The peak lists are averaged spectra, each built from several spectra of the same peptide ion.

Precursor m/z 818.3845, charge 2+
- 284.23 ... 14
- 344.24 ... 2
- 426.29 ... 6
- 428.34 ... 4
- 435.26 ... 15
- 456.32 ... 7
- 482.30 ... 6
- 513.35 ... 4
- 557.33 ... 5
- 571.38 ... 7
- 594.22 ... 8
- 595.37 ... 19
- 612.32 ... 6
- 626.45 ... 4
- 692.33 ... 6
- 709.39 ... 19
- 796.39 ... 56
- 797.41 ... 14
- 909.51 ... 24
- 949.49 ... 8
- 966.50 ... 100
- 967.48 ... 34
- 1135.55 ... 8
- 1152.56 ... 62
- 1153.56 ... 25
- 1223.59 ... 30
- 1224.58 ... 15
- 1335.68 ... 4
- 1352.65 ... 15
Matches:
1. LAVEAWGLSNC(cam)C(cam)QK (confidence 0.99)
Mods: carbamidomethylation on C11 and carbamidomethylation on C12
Theoretical neutral mass: 1634.7545 Da
Explained intensity: 91%
Order not fixed by the main ion series: L1-V3, C12-K14
Ions assigned: 966.50 y8; 1152.56 y9; 796.39 y6; 967.48 y8 13C; 1223.59 y10; 1153.56 y9 13C; 909.51 y7; 595.37 y4; 709.39 y5; 435.26 y3; 1224.58 y10 13C; 1352.65 y11; 284.23 b3; 797.41 y6 13C; 949.49 y8-NH3; 1135.55 y9-NH3; 456.32 a5; 612.32 y10^2; 692.33 y5-NH3; 1335.68 y11-NH3

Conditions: The material is from Zea mays. These are HCD spectra. The fragment scans are low resolution (about ±0.5 m/z).